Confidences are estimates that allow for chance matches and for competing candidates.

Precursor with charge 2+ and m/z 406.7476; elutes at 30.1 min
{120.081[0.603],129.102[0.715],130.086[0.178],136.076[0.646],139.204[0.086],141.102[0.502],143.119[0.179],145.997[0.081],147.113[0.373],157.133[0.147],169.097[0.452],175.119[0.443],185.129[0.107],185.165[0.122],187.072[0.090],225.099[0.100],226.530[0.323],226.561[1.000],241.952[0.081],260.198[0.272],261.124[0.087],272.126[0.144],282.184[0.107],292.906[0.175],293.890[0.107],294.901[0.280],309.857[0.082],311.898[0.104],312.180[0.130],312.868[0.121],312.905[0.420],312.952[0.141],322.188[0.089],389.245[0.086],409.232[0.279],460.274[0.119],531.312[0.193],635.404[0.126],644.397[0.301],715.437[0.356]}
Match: PALAAELK (99%)
Modified residues: none | Calculated mass: 811.4804 Da | Bond coverage: 7 of 7 | Peptide ends: one end was not made by the enzyme
Peak assignments:
129.102 → y1-H2O
141.102 → a2
169.097 → b2
147.113 → y1
715.437 → y7
644.397 → y6
260.198 → y2
531.312 → y5
130.086 → y1-NH3
272.126 → AAE internal
460.274 → y4
282.184 → b3
389.245 → y3

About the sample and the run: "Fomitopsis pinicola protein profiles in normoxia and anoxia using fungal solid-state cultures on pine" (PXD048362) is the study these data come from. Species sampled: Fomitopsis pinicola. The peptides result from digestion with trypsin. Mass spectrometer: Orbitrap Exploris 480.